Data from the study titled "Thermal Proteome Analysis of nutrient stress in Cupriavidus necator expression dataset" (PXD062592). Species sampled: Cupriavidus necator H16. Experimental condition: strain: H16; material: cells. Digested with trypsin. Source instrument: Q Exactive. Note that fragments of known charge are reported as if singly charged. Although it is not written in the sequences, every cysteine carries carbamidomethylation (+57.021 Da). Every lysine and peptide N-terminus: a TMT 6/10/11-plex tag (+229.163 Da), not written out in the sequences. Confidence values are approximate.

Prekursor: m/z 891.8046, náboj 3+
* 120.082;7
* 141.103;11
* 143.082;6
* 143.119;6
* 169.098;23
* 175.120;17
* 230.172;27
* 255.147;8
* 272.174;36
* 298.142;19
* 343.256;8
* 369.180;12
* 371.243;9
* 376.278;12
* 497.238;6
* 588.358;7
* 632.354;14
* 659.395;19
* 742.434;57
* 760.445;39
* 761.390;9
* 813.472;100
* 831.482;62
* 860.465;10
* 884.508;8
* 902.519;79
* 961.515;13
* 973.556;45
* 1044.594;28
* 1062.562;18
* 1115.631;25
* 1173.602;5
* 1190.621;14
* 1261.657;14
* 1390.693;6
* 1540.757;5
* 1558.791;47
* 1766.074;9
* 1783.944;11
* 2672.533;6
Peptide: ISTGATAAAAAPAEAQTTVENFVPR (prob. 99%)
PTMs: only the fixed ones | Elemental formula: C113[13C]4H190N31[15N]O39 | Bonds covered: 19 of 24 | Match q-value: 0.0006 | From protein: Outer membrane protein assembly factor BamE (bamE, Q0K704) | Measured neutral mass: 2672.392 Da
Marked peaks: 120.082 is imm F, 141.103 is int(AP-CO), 143.082 is int(AA), 169.098 is int(AP), 175.120 is y1, 230.172 is cleaved tag, 255.147 is y2-NH3, 272.174 is y2, 298.142 is int(PAE), 343.256 is b1, 369.180 is int(APAE), 371.243 is y3, 497.238 is int(PAEAQ), 588.358 is b4, 632.354 is y5, 659.395 is b5, 742.434 is b6-H2O, 760.445 is b6, 813.472 is b7-H2O, 831.482 is b7, 860.465 is y7, 884.508 is b8-H2O, 902.519 is b8, 961.515 is y8, 973.556 is b9, 1044.594 is b10, 1062.562 is y9, 1115.631 is b11, 1173.602 is y10-NH3, 1190.621 is y10, 1261.657 is y11, 1390.693 is y12, 1558.791 is y14